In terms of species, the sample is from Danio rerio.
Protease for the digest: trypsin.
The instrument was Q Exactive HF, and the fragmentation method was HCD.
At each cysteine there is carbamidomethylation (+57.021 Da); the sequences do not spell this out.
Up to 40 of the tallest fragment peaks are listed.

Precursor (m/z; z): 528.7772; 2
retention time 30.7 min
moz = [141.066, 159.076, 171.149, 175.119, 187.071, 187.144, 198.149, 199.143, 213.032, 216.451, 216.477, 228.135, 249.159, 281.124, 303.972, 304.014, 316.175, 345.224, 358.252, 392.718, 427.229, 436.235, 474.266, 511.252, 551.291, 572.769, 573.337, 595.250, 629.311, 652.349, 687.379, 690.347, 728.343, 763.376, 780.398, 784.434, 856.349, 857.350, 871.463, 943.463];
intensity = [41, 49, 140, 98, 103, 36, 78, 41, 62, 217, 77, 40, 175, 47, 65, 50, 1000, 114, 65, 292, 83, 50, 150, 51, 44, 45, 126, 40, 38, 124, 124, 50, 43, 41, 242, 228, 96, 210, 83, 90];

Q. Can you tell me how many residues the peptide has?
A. The peptide is 8 residues long.

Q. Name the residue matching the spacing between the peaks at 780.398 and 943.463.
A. The gap amounts to 163.065; the matching residue is tyrosine (Y) at residue mass 163.063.

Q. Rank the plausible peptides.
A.
1. IYQTNYVR (confidence 99%)

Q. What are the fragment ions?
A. y6 = 780.40; a2 = 249.16; y5 = 652.35; y1 = 175.12; y7 = 943.46; y4 = 551.29; y6-NH3 = 763.38

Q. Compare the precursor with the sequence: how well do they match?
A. The theoretical value, m/z 528.7773, yields a relative error of -0.1 ppm.